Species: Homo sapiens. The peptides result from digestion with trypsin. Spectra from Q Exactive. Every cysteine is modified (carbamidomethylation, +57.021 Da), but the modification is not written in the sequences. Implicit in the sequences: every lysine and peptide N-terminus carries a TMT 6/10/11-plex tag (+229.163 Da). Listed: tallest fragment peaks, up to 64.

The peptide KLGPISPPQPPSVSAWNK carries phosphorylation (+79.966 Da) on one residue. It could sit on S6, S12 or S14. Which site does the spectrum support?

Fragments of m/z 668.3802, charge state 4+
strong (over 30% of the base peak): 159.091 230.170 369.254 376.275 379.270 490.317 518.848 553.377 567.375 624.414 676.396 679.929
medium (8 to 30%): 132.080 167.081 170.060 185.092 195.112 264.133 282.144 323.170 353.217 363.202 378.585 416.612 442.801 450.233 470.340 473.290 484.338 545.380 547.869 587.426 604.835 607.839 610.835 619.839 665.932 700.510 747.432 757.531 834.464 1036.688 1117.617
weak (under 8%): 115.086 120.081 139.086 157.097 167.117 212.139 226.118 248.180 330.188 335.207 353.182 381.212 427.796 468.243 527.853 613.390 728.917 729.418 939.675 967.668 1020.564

Placement on S6 fits y9²⁺ at 607.839, b9²⁺ at 728.917 and y8 at 1117.617; placement on S12 does not. Ion evidence (y9²⁺ at 607.839, y5 at 834.464 and y8 at 1117.617) fits S6, not S14. The site is S6: KLGPIS[Phospho]PPQPPSVSAWNK.

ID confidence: 99%
Assignments: 157.10 [internal PS-CO]; 159.09 [imm W]; 167.08 [internal PS-H2O]; 167.12 [internal PP-CO]; 185.09 [internal PS]; 195.11 [internal PP]; 226.12 [internal PQ]; 230.17 [cleaved tag]; 264.13 [internal PPS-H2O]; 282.14 [internal PPS]; 323.17 [internal PPQ]; 330.19 [y3-NH3²⁺]; 376.28 [y1]; 379.27 [b3²⁺]; 381.21 [internal PPSV]; 427.80 [b4²⁺]; 468.24 [internal PPSVS]; 473.29 [y2-NH3]; 484.34 [b5²⁺]; 490.32 [y2]; 518.85 [b6-H3PO4²⁺]; 567.38 [b7-H3PO4²⁺]; 587.43 [b1]; 607.84 [y9²⁺]; 676.40 [y3]; 679.93 [b9-H3PO4²⁺]; 700.51 [b2]; 728.92 [b9²⁺]; 729.42 [y4-H2O]; 747.43 [y4]; 757.53 [b3]; 834.46 [y5]; 939.68 [a5]; 967.67 [b5]; 1020.56 [y7]; 1036.69 [b6-H3PO4]; 1117.62 [y8]